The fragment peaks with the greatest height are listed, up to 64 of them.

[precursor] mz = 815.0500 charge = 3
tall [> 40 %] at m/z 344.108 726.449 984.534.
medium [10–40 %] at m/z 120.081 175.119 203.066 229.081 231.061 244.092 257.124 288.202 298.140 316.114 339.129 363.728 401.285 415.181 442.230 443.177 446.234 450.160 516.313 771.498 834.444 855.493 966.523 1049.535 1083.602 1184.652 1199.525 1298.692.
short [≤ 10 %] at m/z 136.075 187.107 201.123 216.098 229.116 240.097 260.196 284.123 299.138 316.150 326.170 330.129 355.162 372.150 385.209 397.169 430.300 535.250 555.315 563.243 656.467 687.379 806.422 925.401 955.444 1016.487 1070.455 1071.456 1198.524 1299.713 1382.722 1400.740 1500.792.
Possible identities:
1) [+43.0058]-ADDVDQQQTTNTVEEPLDLIR (almost certain, 99%)
Theoretical neutral mass: 2442.1510 Da; Error: -9.4 ppm; Intensity explained: 40%; Backbone bonds with an ion: 11 of 20; From protein: U6 snRNA-associated Sm-like protein LSm3 (LSM3, P62310); Protein's organism: Homo sapiens; Measured neutral mass: 2442.128 Da; Stretches of unproven order: A1-Q8, P16-L17
Annotation: y1 = 175.119, y2 = 288.202, int PLD = 326.170, int DDV = 330.129, y6²⁺ = 363.728, int DQQ = 372.150, y3 = 401.285, y4 = 516.313, y6 = 726.449, y7 = 855.493, y8-H2O = 966.523, y8 = 984.534, y9 = 1083.602, y10 = 1184.652, y11 = 1298.692, y12-NH3 = 1382.722, y13 = 1500.792

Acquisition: Species of origin: Homo sapiens. The sample: run type: fraction series; strain: HEK293; material: cells; dose: 250 µg peptide; fraction: 01. Peptides were produced with trypsin as the protease. Fragmentation: HCD.